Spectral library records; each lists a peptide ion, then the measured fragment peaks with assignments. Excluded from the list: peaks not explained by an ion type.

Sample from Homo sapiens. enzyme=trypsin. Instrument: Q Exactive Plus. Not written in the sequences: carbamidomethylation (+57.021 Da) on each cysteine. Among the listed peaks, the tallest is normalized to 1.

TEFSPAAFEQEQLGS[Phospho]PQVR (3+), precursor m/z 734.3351
- (120.081, 0.25) [immonium F]
- (167.080, 0.04) [int(SP-18)]
- (169.097, 0.16) [int(PA)]
- (175.119, 0.18) [y1]
- (185.091, 0.04) [int(SP)]
- (203.102, 0.27) [a2]
- (226.117, 0.08) [int(PQ)]
- (231.097, 0.50) [b2]
- (235.106, 0.04) [int(FS)]
- (250.153, 0.04) [y4^2]
- (258.107, 0.17) [int(EQ)]
- (274.186, 0.14) [y2]
- (277.117, 0.06) [int(EF)]
- (284.663, 0.04) [y5-98^2]
- (327.164, 0.05) [int(SPAA)]
- (378.165, 0.04) [b3]
- (499.297, 0.60) [y4]
- (516.243, 0.05) [int(PAAFE)]
- (568.317, 0.07) [y5-98]
- (625.339, 1.00) [y6-98]
- (704.328, 0.09) [b7]
- (723.315, 0.20) [y6]
- (738.419, 0.35) [y7-98]
Estimated probability: 0.99

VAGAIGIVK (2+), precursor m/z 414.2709
- (129.102, 0.33) [y1-18]
- (130.085, 0.22) [y1-17]
- (143.117, 0.12) [a2]
- (147.112, 0.40) [y1]
- (171.112, 0.28) [b2]
- (200.103, 0.03) [int(AGA)]
- (213.160, 0.03) [int(IV)]
- (228.133, 0.40) [b3]
- (242.149, 0.62) [int(GAI)]
- (270.180, 0.06) [int(GIV)]
- (284.195, 0.05) [int(IGI)]
- (299.172, 0.18) [b4]
- (359.263, 0.24) [y3]
- (383.267, 0.05) [int(IGIV)]
- (469.277, 0.10) [b6]
- (529.370, 0.20) [y5]
- (600.406, 1.00) [y6]
- (711.438, 0.41) [y8-17]
- (728.466, 0.25) [y8]
Estimated probability: 0.98

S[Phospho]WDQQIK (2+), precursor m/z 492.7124
- (147.112, 0.63) [y1]
- (159.091, 0.19) [immonium W]
- (260.196, 0.34) [y2]
- (326.087, 0.06) [a2]
- (371.228, 0.17) [y3-17]
- (372.150, 0.23) [int(DQQ)]
- (388.255, 0.15) [y3]
- (400.696, 0.13) [y6-17^2]
- (430.171, 0.06) [int(WDQ)]
- (443.719, 0.06) [prec-98^2]
- (499.285, 0.49) [y4-17]
- (516.312, 0.33) [y4]
- (558.227, 0.09) [int(WDQQ)]
- (614.312, 0.09) [y5-17]
- (631.340, 0.95) [y5]
- (817.420, 1.00) [y6]
Estimated probability: 0.99

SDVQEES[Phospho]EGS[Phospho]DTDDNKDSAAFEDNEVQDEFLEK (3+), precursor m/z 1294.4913
- (120.081, 0.33) [immonium F]
- (129.101, 0.35) [y1-18]
- (130.085, 0.16) [y1-17]
- (147.113, 0.27) [y1]
- (175.071, 0.07) [a2]
- (203.066, 0.34) [b2]
- (228.134, 0.50) [int(VQ)]
- (244.092, 0.14) [int(NE)]
- (276.155, 0.28) [y2]
- (277.117, 0.18) [int(FE)]
- (302.134, 0.46) [b3]
- (343.160, 0.11) [int(DVQ)]
- (345.140, 0.13) [int(DSAA)]
- (357.176, 0.12) [int(VQE)]
- (369.139, 0.16) [int(QEE-18)]
- (373.133, 0.07) [int(QDE)]
- (387.152, 0.14) [int(QEE)]
- (389.239, 0.41) [y3]
- (392.144, 0.22) [int(FED)]
- (430.193, 0.28) [b4]
- (536.307, 0.63) [y4]
- (542.212, 0.20) [b5-17]
- (559.235, 0.46) [b5]
- (647.338, 0.17) [y5-18]
- (665.351, 0.68) [y5]
- (670.269, 0.08) [b6-18]
- (688.274, 0.20) [b6]
- (780.375, 0.83) [y6]
- (886.349, 0.16) [b8-98]
- (908.440, 0.87) [y7]
- (943.357, 0.11) [b9-98]
- (1007.504, 0.96) [y8]
- (1114.503, 0.31) [y19^2]
- (1136.545, 0.38) [y9]
- (1250.589, 0.87) [y10]
- (1280.055, 0.21) [y22^2]
- (1348.599, 0.11) [y11-17]
- (1365.620, 1.00) [y11]
- (1494.657, 0.84) [y12]
- (1641.732, 0.97) [y13]
- (1712.764, 0.58) [y14]
- (1870.831, 0.30) [y16]
Estimated probability: 0.90
Runners-up: SDVQEESEGS[Phospho]DT[Phospho]DDNKDSAAFEDNEVQDEFLEK	0.05